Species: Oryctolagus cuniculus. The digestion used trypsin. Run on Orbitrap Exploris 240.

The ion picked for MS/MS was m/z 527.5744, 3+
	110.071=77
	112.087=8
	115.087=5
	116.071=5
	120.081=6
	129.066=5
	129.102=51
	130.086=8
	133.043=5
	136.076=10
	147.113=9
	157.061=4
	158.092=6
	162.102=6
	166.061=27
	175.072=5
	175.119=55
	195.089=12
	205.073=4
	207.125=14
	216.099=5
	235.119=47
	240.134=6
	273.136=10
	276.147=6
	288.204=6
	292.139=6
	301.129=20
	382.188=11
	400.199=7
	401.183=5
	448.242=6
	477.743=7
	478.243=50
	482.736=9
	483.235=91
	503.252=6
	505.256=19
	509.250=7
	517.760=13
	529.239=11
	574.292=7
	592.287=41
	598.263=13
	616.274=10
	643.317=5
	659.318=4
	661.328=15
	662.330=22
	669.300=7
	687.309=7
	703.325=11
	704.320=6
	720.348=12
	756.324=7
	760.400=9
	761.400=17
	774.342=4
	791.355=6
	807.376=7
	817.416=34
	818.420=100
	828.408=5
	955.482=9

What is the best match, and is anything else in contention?
- HYVESASSQSGC[Carbamidomethyl]LR | secure, 99%

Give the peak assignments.
immonium H = 110.071; immonium R-NH3 = 112.087; immonium C(cam) = 133.043; immonium Y = 136.076; int SS-H2O = 157.061; y1-NH3+ = 158.092; int SS = 175.072; y1+ = 175.119; int SQ = 216.099; a2+ = 273.136; y2+ = 288.204; b2+ = 301.129; b3-H2O+ = 382.188; b3+ = 400.199; y4+ = 505.256; b4+ = 529.239; y5+ = 592.287; b5-H2O+ = 598.263; b5+ = 616.274; a6+ = 659.318; b6-H2O+ = 669.300; b6+ = 687.309; y6-NH3+ = 703.325; y6+ = 720.348; b7+ = 774.342; y7+ = 807.376

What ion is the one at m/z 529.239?
m/z 529.239 is identified as b4+, representing the first 4 residues (HYVE), charge 1+.

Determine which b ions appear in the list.
b2, b3, b4, b5, b6 and b7.

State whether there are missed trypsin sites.
None present.

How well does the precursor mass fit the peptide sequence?
The m/z should be 527.5756 in theory, so the error is -2.2 ppm.